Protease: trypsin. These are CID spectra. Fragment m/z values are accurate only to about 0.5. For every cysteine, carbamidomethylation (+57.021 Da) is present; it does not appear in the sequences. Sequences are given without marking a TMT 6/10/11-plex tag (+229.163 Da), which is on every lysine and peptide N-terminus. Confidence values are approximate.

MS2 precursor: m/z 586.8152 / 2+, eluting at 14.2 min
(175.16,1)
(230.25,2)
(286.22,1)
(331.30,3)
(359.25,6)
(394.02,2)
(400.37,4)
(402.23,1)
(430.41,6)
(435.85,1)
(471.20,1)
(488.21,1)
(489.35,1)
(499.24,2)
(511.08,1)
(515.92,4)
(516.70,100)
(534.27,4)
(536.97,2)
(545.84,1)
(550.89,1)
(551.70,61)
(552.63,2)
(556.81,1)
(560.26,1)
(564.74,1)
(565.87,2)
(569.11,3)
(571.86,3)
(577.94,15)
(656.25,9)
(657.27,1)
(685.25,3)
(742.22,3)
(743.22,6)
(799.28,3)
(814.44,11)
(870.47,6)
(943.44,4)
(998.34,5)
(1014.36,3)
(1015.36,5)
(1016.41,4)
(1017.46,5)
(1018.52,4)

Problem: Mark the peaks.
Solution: 656.25 y7 | 743.22 y8 | 814.44 y9 | 359.25 b1 | 685.25 b5 | 742.22 b6 | 799.28 b7 | 870.47 b8 | 998.34 b9 | 331.30 a1 | 577.94 p-H2O^2+ | 657.27 y7 isotope

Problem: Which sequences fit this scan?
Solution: EASPAGGAQR [99%]

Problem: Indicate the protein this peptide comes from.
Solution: Isoform 2 of Major facilitator superfamily domain-containing protein 6 (Mfsd6, Q8CBH5-2), residues 734 to 743; the same sequence is also encoded elsewhere (other genes: 1).

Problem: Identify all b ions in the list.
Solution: b1, b5, b6, b7, b8 and b9.

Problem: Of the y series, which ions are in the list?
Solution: y7, y8 and y9.

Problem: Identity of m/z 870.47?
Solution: m/z 870.47 corresponds to b8, i.e. the first 8 residues (EASPAGGA), charge 1+.